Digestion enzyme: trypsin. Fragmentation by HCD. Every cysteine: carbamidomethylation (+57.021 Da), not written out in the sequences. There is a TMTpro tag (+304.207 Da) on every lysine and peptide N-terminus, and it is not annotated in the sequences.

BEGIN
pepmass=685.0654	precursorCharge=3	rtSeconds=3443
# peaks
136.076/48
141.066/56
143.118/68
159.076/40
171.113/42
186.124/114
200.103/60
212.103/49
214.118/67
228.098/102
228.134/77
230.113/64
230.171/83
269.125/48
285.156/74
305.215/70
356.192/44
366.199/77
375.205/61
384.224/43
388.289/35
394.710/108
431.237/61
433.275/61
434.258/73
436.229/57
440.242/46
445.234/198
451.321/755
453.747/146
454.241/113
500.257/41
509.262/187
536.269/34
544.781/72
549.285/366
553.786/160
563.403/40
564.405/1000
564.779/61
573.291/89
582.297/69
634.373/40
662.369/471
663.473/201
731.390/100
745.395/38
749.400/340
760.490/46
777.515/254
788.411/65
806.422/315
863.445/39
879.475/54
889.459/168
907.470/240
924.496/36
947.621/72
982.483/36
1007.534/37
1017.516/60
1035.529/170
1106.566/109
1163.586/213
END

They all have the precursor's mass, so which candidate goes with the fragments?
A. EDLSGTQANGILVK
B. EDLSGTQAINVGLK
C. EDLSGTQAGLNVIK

Choice C, EDLSGTQAGLNVIK.

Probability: 0.99
Peak annotations:
451.321  y1 +K
564.405  y2 +I
663.473  y3 +V
777.515  y4 +N
947.621  y6 +GL
434.258  b1 +E
549.285  b2 +D
662.369  b3 +L
749.400  b4 +S
806.422  b5 +G
907.470  b6 +T
1035.529  b7 +Q
1106.566  b8 +A
1163.586  b9 +G
760.490  y4-NH3
731.390  b4-H2O
788.411  b5-H2O
889.459  b6-H2O
1017.516  b7-H2O
634.373  a3
879.475  a6
1007.534  a7
141.066  int GT-H2O
143.118  int GL-CO
159.076  int GT
171.113  int GL
186.124  int NV-CO
200.103  int QA
212.103  int TQ-H2O
214.118  int NV
228.134  int LN
230.113  int TQ
285.156  int GLN
356.192  int AGLN
384.224  int GLNV
305.215  cleaved tag